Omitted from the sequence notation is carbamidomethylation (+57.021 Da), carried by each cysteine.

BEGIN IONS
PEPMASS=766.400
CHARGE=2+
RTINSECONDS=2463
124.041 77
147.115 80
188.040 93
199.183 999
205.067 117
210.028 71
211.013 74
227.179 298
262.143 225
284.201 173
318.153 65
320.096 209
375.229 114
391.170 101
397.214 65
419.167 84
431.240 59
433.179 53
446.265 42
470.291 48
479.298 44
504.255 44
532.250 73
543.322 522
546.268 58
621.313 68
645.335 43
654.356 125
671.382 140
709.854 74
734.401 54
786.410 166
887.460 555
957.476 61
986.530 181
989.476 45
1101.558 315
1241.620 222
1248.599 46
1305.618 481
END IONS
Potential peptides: {"IIGM(ox)DVTDQPALDK": "very strong, 99%"}
Molecular formula: C65H110N16O24S; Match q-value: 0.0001; Species: Brochothrix thermosphacta; Measured neutral mass: 1530.785 Da; Order not shown by the fragments: none
Marked peaks: 147.115 [y1], 199.183 [a2], 205.067 [int(GM(ox))], 227.179 [b2], 262.143 [y2], 284.201 [b3], 318.153 [int(IGM(ox))], 320.096 [int(GM(ox)D)], 375.229 [y3], 397.214 [int(PALD)], 419.167 [int(GM(ox)DV)], 431.240 [b4], 433.179 [int(IGM(ox)D)], 446.265 [y4], 543.322 [y5], 546.268 [b5], 645.335 [b6], 654.356 [y6-NH3], 671.382 [y6], 709.854 [y13++], 734.401 [precursor-CH4SO++], 786.410 [y7], 887.460 [y8], 986.530 [y9], 989.476 [b9], 1101.558 [y10], 1241.620 [y12-CH4SO], 1248.599 [y11], 1305.618 [y12]

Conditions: Recorded for this sample: material: bacterial cells; medium: meat simulation medium; time: exponential growth phase. The peptides come from proteins digested with trypsin. Fragmentation by HCD; spectra measured on Q Exactive HF-X.